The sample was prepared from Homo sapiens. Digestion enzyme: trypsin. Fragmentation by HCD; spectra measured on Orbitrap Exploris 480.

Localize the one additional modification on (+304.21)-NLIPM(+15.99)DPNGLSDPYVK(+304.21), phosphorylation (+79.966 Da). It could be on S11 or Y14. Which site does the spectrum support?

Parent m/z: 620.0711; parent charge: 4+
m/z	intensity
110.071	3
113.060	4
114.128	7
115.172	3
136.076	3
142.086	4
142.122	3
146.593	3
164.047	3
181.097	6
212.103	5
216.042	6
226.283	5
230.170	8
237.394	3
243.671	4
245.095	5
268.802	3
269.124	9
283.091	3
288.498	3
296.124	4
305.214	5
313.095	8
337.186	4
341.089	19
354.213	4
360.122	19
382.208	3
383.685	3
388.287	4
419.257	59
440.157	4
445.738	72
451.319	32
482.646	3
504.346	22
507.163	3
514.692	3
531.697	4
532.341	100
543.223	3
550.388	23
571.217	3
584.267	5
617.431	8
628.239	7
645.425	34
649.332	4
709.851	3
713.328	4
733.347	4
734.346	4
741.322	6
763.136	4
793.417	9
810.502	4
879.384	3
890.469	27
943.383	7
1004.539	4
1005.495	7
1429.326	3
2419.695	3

site: Y14 | peptide: (+304.21)-NLIPM(+15.99)DPNGLSDPY(+79.97)VK(+304.21). The evidence from y_4++ at 445.738, y_3+ at 793.417 and y_4+ at 890.469 fits Y14 and not S11.

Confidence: confident
Explained peaks: y_1+ 451.319, y_2+ 550.388, y_3+ 793.417, y_4+ 890.469, y_4++ 445.738, y_5+ 1005.495, b_1+ 419.257, b_2+ 532.341, b_3+ 645.425, b_6+ 1004.539, a_2+ 504.346, a_3+ 617.431, int(PN) 212.103, int(PM(+15.99)) 245.095, int(PNG) 269.124, int(PY(+79.97)-CO) 313.095, int(PY(+79.97)) 341.089, int(PM(+15.99)D) 360.122, int(PNGL) 382.208, int(PY(+79.97)V) 440.157, int(PM(+15.99)DPN) 571.217, int(PNGLSD) 584.267, int(PM(+15.99)DPNG) 628.239, imm(Y) 136.076, imm(Y(ph)) 216.042, cleaved tag 305.214